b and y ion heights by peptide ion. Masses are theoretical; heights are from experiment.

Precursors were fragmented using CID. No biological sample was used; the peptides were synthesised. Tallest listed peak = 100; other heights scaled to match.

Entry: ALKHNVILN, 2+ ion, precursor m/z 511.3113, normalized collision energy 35
185.128:4 b2
246.145:26 y2
282.666:2 b5^2+
313.223:2 b3
332.200:7 b6^2+
359.229:8 y3
388.742:41 b7^2+
419.251:11 y7^2+
445.285:100 b8^2+
450.282:10 b4
458.297:62 y4
475.793:32 y8^2+
564.325:6 b5
572.340:4 y5
663.394:39 b6
709.399:9 y6
776.478:71 b7
837.494:12 y7
889.562:26 b8

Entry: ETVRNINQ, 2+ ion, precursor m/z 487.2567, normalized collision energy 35
147.076:23 y1
231.098:3 b2
243.637:52 b4^2+
261.119:100 y2
322.677:6 y5^2+
357.201:4 b6^2+
372.212:1 y6^2+
374.203:17 y3
414.222:10 b7^2+
422.735:32 y7^2+
600.310:13 b5
644.347:14 y5
713.394:67 b6
743.416:9 y6
827.437:52 b7

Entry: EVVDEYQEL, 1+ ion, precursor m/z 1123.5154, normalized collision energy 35
389.203:3 y3
443.214:2 b4
552.266:10 y4
572.256:11 b5
681.309:3 y5
735.320:29 b6
796.336:8 y6
863.378:41 b7
895.404:10 y7
992.421:100 b8

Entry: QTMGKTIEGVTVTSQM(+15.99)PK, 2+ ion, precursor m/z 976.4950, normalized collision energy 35
391.201:5 y3
546.270:9 b5
606.292:23 y5
707.339:45 y6
760.402:9 b7
796.422:14 y15^2+
806.408:23 y7
854.916:14 b16^2+
861.942:23 y16^2+
889.445:14 b8
903.442:9 b17^2+
907.455:45 y8
912.466:100 y17^2+
946.466:23 b9
1006.524:5 y9
1045.535:27 b10
1063.545:59 y10
1192.588:45 y11
1245.651:14 b12
1305.672:23 y12
1406.720:45 y13
1708.824:9 b16

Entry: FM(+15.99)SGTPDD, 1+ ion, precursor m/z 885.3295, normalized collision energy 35
295.111:10 b2
346.124:29 y3
382.143:5 b3
447.172:13 y4
504.194:25 y5
540.212:100 b5
591.226:35 y6
637.265:4 b6
738.261:1 y7
752.292:59 b7

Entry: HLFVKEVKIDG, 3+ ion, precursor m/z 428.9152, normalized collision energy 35
191.066:15 y2
199.613:44 b3^2+
216.626:3 y4^2+
249.147:4 b4^2+
251.150:39 b2
304.150:8 y3
313.195:11 b5^2+
330.682:3 y6^2+
377.716:78 b6^2+
394.729:47 y7^2+
398.219:100 b3
432.245:4 y4
444.263:9 y8^2+
491.298:22 b8^2+
497.287:81 b4
517.798:28 y9^2+
531.314:51 y5
547.840:35 b9^2+
574.340:57 y10^2+
605.353:16 b10^2+
625.382:19 b5
660.356:62 y6
754.425:1 b6
788.451:5 y7
853.493:3 b7

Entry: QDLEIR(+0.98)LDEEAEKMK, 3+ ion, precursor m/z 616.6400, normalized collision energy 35
244.093:3 b2
278.153:3 y2
357.177:3 b3
368.189:2 y6^2+
406.248:7 y3
432.710:10 y7^2+
486.219:5 b4
490.224:12 y8^2+
492.753:1 b8^2+
535.291:3 y4
546.766:46 y9^2+
599.304:21 b5
625.308:36 y10^2+
657.315:1 b11^2+
681.850:100 y11^2+
721.836:3 b12^2+
735.371:4 y6
746.372:43 y12^2+
756.389:1 b6
802.914:35 y13^2+
851.404:5 b14^2+
860.427:8 y14^2+
864.413:4 y7
869.473:1 b7
979.440:3 y8
1092.524:2 y9

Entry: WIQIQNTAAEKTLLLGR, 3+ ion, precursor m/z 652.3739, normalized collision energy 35
300.171:10 b2
345.224:2 y3
400.771:2 y7^2+
428.229:9 b3
458.309:5 y4
500.811:3 y9^2+
536.330:2 y10^2+
541.313:5 b4
571.393:2 y5
586.854:3 y11^2+
643.875:11 y12^2+
669.372:1 b5
672.440:5 y6
707.904:29 y13^2+
749.407:2 b13^2+
764.446:69 y14^2+
828.476:100 y15^2+
885.018:17 y16^2+

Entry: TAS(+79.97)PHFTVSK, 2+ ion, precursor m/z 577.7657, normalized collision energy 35
173.092:6 b2
234.145:23 y2
287.605:4 b5^2+
291.168:2 y5^2+
333.213:12 y3
340.090:5 b3
359.698:16 y6^2+
361.139:42 b6^2+
408.224:100 y7^2+
411.663:5 b7^2+
434.261:43 y4
437.143:2 b4
461.197:10 b8^2+
491.723:89 y8^2+
504.713:12 b9^2+
527.242:11 y9^2+
581.329:13 y5
718.388:3 y6
721.271:11 b6
815.441:83 y7
822.318:7 b7
921.387:14 b8
982.439:9 y8
1008.419:11 b9